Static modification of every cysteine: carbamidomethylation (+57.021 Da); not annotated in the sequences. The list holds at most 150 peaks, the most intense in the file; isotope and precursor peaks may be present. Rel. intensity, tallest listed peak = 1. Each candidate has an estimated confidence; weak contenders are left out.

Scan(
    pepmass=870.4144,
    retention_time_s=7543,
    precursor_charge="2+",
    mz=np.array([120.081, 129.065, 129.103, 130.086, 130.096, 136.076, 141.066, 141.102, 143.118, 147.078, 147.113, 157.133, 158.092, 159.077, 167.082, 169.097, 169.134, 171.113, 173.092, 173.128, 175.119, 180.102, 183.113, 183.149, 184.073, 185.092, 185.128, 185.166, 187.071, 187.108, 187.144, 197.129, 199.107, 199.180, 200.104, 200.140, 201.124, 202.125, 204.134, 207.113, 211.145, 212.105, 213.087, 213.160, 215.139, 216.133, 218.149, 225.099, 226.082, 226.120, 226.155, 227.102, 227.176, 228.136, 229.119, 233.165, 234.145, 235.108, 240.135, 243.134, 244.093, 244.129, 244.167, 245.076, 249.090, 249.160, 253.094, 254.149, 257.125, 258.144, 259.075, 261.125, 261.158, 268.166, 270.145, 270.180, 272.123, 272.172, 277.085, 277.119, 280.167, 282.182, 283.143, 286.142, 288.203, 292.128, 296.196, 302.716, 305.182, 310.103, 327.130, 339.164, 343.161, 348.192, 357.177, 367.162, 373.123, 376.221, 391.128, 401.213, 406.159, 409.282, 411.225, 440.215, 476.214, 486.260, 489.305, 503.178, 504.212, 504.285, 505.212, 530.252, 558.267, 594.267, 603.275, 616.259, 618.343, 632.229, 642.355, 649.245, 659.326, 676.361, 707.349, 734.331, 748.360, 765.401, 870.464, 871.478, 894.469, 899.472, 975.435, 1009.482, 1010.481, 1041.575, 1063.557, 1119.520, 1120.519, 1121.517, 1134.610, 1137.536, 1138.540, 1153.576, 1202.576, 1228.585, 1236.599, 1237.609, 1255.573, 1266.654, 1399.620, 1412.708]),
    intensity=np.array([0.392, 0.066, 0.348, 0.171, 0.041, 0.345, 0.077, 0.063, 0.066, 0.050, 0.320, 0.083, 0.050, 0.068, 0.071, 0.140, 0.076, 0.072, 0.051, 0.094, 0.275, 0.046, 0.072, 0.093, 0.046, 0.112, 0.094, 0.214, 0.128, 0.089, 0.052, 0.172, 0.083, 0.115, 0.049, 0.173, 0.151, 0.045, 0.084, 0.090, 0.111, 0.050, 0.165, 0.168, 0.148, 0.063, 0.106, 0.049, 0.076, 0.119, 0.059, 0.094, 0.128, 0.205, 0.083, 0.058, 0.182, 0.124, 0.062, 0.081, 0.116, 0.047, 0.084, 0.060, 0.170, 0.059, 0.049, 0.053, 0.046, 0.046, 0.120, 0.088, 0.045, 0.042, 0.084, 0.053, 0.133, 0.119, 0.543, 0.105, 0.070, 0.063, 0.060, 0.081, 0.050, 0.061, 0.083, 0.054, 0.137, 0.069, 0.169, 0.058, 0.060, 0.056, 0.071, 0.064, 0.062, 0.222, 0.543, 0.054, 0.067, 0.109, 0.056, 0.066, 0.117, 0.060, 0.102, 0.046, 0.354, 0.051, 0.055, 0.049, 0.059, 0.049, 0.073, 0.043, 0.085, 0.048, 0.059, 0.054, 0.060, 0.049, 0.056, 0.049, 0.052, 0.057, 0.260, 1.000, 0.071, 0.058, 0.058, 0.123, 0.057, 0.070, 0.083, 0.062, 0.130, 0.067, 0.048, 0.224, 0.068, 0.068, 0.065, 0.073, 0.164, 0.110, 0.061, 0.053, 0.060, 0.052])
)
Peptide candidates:
1. M[+15.9949]ENLVQDEFELAASK [0.99]
Molecular formula: C74H118N18O28S
Calculated monoisotopic mass: 1738.8084 Da
Precursor error: +3.4 ppm
Share of listed intensity explained: 36%
Bond coverage: 13 of 14
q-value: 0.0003
Taxon: Caenorhabditis elegans
Observed mass: 1738.814 Da
Peak annotations: 277.085 [b_2]; 391.128 [b_3]; 120.081 [imm. F]; 504.212 [b_4]; 129.103 [y_1-H2O]; 147.113 [y_1]; 1137.536 [y_10]; 376.221 [y_4]; 234.145 [y_2]; 130.086 [y_1-NH3]; 249.090 [a_2]; 327.130 [b_3-CH4SO]; 213.087 [b_2-CH4SO]; 1236.599 [y_11]; 305.182 [y_3]; 1120.519 [y_10-NH3]; 1009.482 [y_9]; 259.075 [b_2-H2O]; 476.214 [a_4]; 1237.609 [y_11 M+1]; 489.305 [y_5]; 618.343 [y_6]; 603.275 [b_5]; 894.469 [y_8]; 357.177 [int ENL]; 1138.540 [y_10 M+1]; 406.159 [int EFE]; 1121.517 [y_10-NH3 M+1]; 440.215 [b_4-CH4SO]; 216.133 [y_2-H2O]; 1119.520 [y_10-H2O]; 373.123 [b_3-H2O]; 343.161 [int VQD]; 339.164 [int ENL-H2O]; 1010.481 [y_9 M+1]; 765.401 [y_7]; 505.212 [b_4 M+1]

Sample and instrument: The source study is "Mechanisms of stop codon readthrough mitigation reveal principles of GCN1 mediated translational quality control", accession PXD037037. Species listed for the study: Caenorhabditis elegans and Homo sapiens. Proteolysis was carried out with trypsin. How were the spectra acquired? On Q Exactive HF, using HCD.